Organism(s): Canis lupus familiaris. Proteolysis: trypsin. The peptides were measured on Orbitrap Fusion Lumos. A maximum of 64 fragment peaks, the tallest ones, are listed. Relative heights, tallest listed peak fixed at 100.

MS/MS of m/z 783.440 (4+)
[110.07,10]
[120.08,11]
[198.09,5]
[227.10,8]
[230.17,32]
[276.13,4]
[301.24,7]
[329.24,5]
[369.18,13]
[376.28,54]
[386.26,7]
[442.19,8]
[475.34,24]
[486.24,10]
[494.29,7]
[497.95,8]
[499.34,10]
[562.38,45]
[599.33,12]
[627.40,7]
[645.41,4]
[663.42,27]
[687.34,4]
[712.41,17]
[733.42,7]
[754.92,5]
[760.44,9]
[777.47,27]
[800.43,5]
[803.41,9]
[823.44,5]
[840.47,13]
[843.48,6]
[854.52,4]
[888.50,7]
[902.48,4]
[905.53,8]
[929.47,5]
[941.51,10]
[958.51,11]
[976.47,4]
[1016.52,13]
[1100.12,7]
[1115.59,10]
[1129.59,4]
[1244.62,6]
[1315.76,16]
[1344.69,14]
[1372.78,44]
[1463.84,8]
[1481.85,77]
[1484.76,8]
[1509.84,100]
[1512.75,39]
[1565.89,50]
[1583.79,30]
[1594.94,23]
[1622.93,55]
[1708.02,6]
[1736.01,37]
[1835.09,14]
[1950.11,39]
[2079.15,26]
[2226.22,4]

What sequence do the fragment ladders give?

The precursor at m/z 783.440, charge 4+, has a neutral mass of 3129.731 Da.

y series, C-terminal residue first, counted from water plus a proton (19.018):
y1 376.28: +357.26 = K(+229.16)
y2 475.34: +99.06 = V
y3 562.38: +87.04 = S
y4 663.42: +101.04 = T
y5 777.47: +114.05 = N
y6 905.53: +128.06 = Q
Mass difference, last y ion to MH+: 2225.21 = a stretch of undetermined residues

Reading the b ions from the N-terminus, with a proton (1.007) as the start:
b1 329.24: +328.23 = V with the terminal +229.16
b2 386.26: +57.02 = G
b3 499.34: +113.08 = L/I
b4 627.40: +128.06 = Q
b6 843.48: +216.08 = a gap (could be C + L/I, or D + T, or E + S, in either order)
b7 958.51: +115.03 = D
b8 1315.76: +357.25 = K(+229.16)
b9 1372.78: +57.02 = G
b10 1509.84: +137.06 = H
b11 1622.93: +113.09 = L/I
b12 1736.01: +113.08 = L/I
b13 1835.09: +99.08 = V
b14 1950.11: +115.02 = D
b15 2079.15: +129.04 = E
b16 2226.22: +147.07 = F

What the steps support is [+229.1629]-VGLQ[216.08 Da]DK[+229.1629]GHLLVDEFQNTSVK[+229.1629]; they leave the rest open. L = Leu or Ile.

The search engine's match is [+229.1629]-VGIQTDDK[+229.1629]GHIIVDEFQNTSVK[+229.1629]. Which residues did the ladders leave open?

Gap 216.08 -> TD (216.075)
Calculated mass 3129.728 Da; observed 3129.731 Da.

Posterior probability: 0.99
Ion assignments:
immonium H 110.07
immonium F 120.08
tag ion 230.17
int(FQ) 276.13
a1 301.24
b1 329.24
y1 376.28
b2 386.26
y2 475.34
b3 499.34
y3 562.38
b4 627.40
y4-H2O 645.41
y4 663.42
y5-NH3 760.44
y5 777.47
b18³⁺ 823.44
b6 843.48
y6-NH3 888.50
y6 905.53
b7 958.51
b8 1315.76
b9 1372.78
a10 1481.85
b10 1509.84
a11 1594.94
b11 1622.93
a12 1708.02
b12 1736.01
b13 1835.09
b14 1950.11
b15 2079.15
b16 2226.22